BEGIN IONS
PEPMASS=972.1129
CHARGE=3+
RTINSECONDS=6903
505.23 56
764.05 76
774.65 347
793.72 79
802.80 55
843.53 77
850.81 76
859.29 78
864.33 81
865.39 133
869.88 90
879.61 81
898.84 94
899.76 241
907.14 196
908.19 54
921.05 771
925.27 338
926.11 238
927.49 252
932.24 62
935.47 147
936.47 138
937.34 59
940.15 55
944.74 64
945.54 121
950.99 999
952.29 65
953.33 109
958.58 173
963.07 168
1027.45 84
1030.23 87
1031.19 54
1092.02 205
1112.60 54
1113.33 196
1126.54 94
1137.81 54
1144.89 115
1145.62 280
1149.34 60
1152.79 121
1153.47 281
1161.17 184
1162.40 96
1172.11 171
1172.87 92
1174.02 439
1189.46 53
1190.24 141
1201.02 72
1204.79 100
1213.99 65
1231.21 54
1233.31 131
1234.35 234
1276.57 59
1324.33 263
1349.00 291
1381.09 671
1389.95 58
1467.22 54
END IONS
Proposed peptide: GPP(+15.99)GP(+15.99)MGPPGLAGPP(+15.99)GESGREGAPGAEGSP(+15.99)GR - 0.15 / GPP(+15.99)GPMGPP(+15.99)GLAGPPGESGREGAP(+15.99)GAEGSP(+15.99)GR - 0.05 / GPP(+15.99)GP(+15.99)MGPPGLAGPP(+15.99)GESGREGAP(+15.99)GAEGSPGR - 0.05
The peaks do not settle the modification site.
Matched peaks, taking the likeliest candidate:
mz,ion
793.72,y17++
843.53,y9
859.29,b10-H2O
864.33,y28+++
898.84,y19++ or b20-H2O++
921.05,y30+++
927.49,y20++
953.33,y31+++ or y11-H2O
963.07,y21++
1027.45,b23-H2O++
1113.33,b25++
1144.89,y25++
1149.34,b26++
1174.02,y26++
1204.79,b27-H2O++
1233.31,b28-H2O++
1276.57,b29-H2O++
1324.33,y29++
1381.09,y30++

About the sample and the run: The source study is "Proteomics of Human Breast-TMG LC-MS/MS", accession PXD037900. The study characterises the proteome of decellularized normal human breast tissue extracellular matrix and the tissue matrix gel hydrogel derived from it, to check that the hydrogel preserves native matrix proteins, especially collagens. Breast tissue from two mastectomy patients was decellularized, freeze-dried and analysed by LC-MS/MS. These runs cover the decellularized matrix samples. Conditions of this sample: organism: Homo sapiens; material: decellularized breast tissue extracellular matrix; method: nanoLC-MS/MS, LTQ-Orbitrap Elite. Proteins were proteolysed with trypsin. Which fragmentation method? CID. Expect fragment mass errors of up to 0.5 m/z.